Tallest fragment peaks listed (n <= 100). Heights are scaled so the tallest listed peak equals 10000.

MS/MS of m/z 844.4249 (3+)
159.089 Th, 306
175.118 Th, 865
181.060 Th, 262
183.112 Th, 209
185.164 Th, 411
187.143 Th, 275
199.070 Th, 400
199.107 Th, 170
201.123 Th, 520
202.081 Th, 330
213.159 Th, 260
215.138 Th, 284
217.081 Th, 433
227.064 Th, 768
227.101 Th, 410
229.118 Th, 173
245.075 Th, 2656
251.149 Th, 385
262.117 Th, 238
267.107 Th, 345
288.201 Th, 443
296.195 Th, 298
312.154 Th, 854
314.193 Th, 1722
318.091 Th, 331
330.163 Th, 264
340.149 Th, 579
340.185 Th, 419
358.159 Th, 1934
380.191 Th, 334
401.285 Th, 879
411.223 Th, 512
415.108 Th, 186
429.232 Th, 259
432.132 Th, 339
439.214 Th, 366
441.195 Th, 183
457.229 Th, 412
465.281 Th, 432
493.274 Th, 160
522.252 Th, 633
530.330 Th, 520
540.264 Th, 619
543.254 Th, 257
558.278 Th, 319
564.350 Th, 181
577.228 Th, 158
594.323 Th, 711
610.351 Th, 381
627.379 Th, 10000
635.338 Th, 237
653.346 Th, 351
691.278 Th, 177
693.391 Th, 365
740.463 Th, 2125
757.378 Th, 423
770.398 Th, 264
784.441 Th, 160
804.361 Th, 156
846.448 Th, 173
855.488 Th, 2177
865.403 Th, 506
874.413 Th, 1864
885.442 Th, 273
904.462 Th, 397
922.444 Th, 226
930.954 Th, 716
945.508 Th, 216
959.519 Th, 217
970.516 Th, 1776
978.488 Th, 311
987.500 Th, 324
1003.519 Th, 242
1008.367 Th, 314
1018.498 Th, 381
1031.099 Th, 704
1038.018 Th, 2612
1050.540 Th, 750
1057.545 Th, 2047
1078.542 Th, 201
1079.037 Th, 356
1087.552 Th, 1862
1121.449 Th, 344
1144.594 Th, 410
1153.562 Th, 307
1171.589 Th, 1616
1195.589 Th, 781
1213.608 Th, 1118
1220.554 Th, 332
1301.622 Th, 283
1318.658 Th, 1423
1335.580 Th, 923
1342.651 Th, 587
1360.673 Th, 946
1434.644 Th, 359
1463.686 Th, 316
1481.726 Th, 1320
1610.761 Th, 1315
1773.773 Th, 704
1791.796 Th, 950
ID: EDIVTIIHEYFNSDDIPELIR
Confidence in the match: 0.99
Modified residues: none | Formula: C114H175N27O38 | Calculated mass: 2530.2591 Da | Matched intensity: 83% | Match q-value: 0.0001 | Observed mass: 2530.253 Da | Residues the ladder does not order: E1-D2
Annotated peaks:
y1 175.118
internal VT-18 183.112
internal IV-28 185.164
internal TI-28 187.143
internal PE-28 199.107
internal VT 201.123
internal NS 202.081
internal IV 213.159
internal TI 215.138
a2 217.081
b2-18 227.064
internal PE 227.101
internal DI 229.118
b2 245.075
internal IH 251.149
internal FN 262.117
internal HE 267.107
y2 288.201
y5^2+ 314.193
internal SDD 318.091
a3 330.163
b3-18 340.149
internal IPE 340.185
b3 358.159
internal IHE 380.191
y3 401.285
a4 429.232
internal NSDD 432.132
b4-18 439.214
internal DDIP 441.195
b4 457.229
internal TIIH 465.281
internal IIHE 493.274
y4 530.330
b5-18 540.264
internal IHEY 543.254
b5 558.278
y5-17 610.351
y5 627.379
b6-18 653.346
y6 740.463
b7 784.441
y7 855.488
y14-18^2+ 865.403
y14^2+ 874.413
y15-17^2+ 922.444
y15^2+ 930.954
y8 970.516
y16-18^2+ 978.488
y16^2+ 987.500
y17^2+ 1038.018
b9 1050.540
y9 1057.545
y18-18^2+ 1078.542
y18-17^2+ 1079.037
y18^2+ 1087.552
y10 1171.589
b10-18 1195.589
b10 1213.608
y11-17 1301.622
y11 1318.658
b11-18 1342.651
b11 1360.673
y12 1481.726
y13 1610.761
b15-18 1773.773
b15 1791.796

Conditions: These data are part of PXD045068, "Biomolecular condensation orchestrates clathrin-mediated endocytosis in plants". Organism(s): Arabidopsis thaliana. Recorded for this sample: strain: PSB-D; material: cell suspension culture. The digesting enzyme was trypsin. Spectrometer: Q Exactive.